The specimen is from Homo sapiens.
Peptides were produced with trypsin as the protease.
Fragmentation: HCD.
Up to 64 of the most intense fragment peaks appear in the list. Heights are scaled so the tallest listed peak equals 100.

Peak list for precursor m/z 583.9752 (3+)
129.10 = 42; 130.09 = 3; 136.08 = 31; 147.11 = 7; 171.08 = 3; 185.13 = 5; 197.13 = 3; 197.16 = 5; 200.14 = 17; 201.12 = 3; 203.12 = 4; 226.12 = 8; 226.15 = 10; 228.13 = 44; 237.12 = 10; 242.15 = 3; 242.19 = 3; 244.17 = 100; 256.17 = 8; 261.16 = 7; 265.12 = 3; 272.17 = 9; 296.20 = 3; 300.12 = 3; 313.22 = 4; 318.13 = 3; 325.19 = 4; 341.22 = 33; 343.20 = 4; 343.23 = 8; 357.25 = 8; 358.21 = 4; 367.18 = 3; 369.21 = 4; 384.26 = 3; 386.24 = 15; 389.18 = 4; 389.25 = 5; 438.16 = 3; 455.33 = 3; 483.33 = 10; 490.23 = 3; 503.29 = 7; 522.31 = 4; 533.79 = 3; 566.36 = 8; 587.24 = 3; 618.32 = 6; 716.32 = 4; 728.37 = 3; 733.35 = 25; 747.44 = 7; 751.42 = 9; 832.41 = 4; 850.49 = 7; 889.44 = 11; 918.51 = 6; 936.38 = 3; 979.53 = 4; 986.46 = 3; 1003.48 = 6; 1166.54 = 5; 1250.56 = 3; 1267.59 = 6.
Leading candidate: KLAAVTYNGVDN(deam)NKNK 0.80 / KLAAVTYNGVDNN(deam)KNK 0.15
The doubt is over which residue is modified.
Source protein: Septin-7 (SEPTIN7, Q16181) | Protein's organism: Homo sapiens | Observed mass: 1748.904 Da
Explained peaks (top candidate):
129.10 y1-18
136.08 Y immonium
733.35 y6
889.44 y8
483.33 b5
566.36 b6-18
256.17 int LAA
261.16 y2
147.11 y1
503.29 y4
747.44 b7
918.51 b9
1267.59 y11
618.32 y5
1003.48 y9
389.25 y3
1166.54 y10
716.32 y6-17
832.41 y7
313.22 b3
343.20 int AAVT
455.33 a5
384.26 b4
986.46 y9-17
296.20 b3-17
1250.56 y11-17
130.09 y1-17
242.15 int AAV
242.19 b2
367.18 y6^2